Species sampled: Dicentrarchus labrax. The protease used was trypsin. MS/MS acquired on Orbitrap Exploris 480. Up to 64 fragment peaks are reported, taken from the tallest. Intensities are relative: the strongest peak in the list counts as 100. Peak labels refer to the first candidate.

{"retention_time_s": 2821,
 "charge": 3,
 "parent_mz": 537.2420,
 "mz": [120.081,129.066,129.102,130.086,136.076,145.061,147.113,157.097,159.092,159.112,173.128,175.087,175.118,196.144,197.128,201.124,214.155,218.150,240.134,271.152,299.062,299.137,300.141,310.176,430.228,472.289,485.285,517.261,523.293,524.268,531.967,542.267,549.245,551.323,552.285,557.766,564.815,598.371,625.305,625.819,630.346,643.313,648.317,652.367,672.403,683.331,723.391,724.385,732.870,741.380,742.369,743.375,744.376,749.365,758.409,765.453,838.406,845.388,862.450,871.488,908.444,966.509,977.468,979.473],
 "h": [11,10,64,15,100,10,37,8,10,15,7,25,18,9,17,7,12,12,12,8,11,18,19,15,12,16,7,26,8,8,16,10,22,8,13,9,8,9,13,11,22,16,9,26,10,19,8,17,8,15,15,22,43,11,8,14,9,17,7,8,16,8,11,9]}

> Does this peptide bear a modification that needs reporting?
None to report.

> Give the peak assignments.
Y immonium (136.076); y1 (175.118); y4 (549.245); y9^2+ (557.766); y5 (648.317); y6 (749.365); y7 (862.450); y8 (977.468)

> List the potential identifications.
NSYMHDITVNMER [99%]
Further peaks fit a co-eluting peptide: QLLEKELQLSGPEK, charge 3, m/z 537.97; its peaks: y1 (147.113); y4 (430.228); y5 (517.261); y6 (630.346); y7 (758.409); y8 (871.488)